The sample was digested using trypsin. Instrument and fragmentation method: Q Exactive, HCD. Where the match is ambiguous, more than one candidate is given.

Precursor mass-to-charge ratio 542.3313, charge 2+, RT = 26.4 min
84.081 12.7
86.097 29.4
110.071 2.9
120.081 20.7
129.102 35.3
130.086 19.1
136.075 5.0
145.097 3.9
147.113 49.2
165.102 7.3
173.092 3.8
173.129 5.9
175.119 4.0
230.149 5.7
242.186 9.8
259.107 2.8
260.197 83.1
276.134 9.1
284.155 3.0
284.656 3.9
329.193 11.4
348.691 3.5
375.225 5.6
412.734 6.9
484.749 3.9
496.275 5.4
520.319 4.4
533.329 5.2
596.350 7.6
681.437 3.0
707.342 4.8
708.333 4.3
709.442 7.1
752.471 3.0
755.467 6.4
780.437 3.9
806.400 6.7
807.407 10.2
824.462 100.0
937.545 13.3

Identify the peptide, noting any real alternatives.
TARPGLLDLK (0.99)

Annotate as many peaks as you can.
84.081  imm K-NH3
86.097  imm L/I
129.102  y_1-H2O
130.086  y_1-NH3
145.097  a_2
147.113  y_1
173.092  b_2
242.186  y_2-H2O
260.197  y_2
329.193  b_3
375.225  y_3
412.734  b_8++
496.275  int PGLLD
533.329  p-H2O++
596.350  b_6
681.437  a_7
709.442  b_7
755.467  y_7
824.462  b_8
937.545  b_9

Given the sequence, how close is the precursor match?
The calculated m/z equals 542.3297; accordingly, the error equals +3.0 ppm.

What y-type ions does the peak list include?
y1, y2, y3 and y7.

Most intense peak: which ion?
For m/z 824.462, the assignment is b_8: the first 8 residues (TARPGLLD), charge 1+.

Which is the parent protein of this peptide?
ACB domain-containing protein (PSYICH_LOCUS15095, A0A9P0GNR4), residues 43 to 52.